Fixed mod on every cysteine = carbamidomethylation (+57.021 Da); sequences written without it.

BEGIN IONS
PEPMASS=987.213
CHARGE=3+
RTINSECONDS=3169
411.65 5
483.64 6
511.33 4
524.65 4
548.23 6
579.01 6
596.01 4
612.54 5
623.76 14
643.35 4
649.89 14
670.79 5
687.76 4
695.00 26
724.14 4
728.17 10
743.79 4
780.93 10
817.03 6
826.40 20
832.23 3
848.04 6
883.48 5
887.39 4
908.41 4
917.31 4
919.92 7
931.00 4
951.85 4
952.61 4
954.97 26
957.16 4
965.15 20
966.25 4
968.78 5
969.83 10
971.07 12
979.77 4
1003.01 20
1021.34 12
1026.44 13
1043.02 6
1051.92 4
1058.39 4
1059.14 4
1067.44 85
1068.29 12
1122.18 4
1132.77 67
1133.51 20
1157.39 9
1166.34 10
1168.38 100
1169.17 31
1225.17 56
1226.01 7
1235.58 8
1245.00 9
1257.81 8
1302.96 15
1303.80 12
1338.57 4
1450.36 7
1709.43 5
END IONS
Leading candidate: VAIAGVLAMEPEVLVLDEPTAGLDPAGRR [90%]
Mods: none; Chemical formula: C130H219N35O41S; Explained intensity: 51%; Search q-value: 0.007; Protein match: Energy-coupling factor transporter ATP-binding protein EcfA2 (C8U37_1142, A0A2T5IHF2); Organism: Trichococcus patagoniensis
Fragment annotation: 511.33 (b6), 826.40 (b9), 954.97 (y18(2+)), 965.15 (b19-H2O(2+)), 1003.01 (y19(2+)), 1067.44 (y20(2+)), 1132.77 (y21(2+)), 1168.38 (y22(2+)), 1225.17 (y23(2+)), 1302.96 (y25(2+)), 1338.57 (y26(2+))

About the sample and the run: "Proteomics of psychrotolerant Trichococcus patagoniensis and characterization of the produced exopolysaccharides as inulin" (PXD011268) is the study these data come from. Sample: Trichococcus patagoniensis. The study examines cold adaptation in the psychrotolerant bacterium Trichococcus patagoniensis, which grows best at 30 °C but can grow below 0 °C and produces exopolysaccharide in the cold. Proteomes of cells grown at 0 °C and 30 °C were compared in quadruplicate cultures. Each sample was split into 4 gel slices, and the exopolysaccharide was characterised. Sample details: strain: DSM 18806T; material: cells; treatment: growth at 0 °C; extract: French press lysate, in-gel tryptic digest; fraction: gel slice c. enzyme=trypsin. The instrument was LTQ Orbitrap, and the fragmentation method was CID. Fragment tolerance: 0.5 m/z.